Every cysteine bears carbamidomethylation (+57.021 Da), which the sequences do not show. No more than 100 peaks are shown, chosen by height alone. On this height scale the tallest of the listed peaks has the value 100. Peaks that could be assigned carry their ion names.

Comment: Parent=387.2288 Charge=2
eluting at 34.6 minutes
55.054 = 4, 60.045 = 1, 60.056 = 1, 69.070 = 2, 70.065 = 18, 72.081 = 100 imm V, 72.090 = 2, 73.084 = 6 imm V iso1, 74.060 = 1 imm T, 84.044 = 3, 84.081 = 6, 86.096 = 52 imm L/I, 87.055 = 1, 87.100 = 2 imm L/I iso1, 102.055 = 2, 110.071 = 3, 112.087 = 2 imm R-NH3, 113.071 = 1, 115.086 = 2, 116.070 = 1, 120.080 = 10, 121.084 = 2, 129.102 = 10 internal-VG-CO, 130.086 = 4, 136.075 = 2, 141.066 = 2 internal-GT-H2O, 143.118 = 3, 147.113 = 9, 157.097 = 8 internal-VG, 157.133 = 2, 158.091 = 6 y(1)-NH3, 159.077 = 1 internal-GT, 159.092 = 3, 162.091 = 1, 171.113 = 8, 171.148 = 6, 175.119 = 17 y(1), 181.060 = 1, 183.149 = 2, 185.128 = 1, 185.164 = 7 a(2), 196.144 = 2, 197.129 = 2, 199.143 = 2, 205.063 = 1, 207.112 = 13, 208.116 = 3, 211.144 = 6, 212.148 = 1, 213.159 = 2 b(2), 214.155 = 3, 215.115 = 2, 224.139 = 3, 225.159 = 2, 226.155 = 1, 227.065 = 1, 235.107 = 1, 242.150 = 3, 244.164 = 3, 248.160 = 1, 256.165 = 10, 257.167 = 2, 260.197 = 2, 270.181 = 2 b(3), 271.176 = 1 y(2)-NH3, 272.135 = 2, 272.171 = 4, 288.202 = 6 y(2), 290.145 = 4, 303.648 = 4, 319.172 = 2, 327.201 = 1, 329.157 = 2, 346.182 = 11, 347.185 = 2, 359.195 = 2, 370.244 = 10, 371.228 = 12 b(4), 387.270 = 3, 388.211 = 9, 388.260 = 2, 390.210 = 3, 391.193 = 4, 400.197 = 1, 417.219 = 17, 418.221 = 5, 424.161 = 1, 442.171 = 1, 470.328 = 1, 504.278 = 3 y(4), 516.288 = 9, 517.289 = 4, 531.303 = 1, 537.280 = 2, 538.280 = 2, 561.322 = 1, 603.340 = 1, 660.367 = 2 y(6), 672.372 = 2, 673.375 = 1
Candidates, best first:
1. IVGTDIR (likely)
2. VGISEIR (long shot)
Another sequence also explains some of the peaks.

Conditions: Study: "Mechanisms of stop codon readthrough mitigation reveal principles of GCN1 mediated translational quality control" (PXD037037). Species listed for the study: Caenorhabditis elegans and Homo sapiens. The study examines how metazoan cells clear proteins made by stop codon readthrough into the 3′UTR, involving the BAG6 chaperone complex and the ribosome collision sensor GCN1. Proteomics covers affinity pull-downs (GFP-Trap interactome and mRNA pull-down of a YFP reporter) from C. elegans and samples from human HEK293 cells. Protease used: trypsin. Mass spectrometer Q Exactive HF, fragmentation HCD.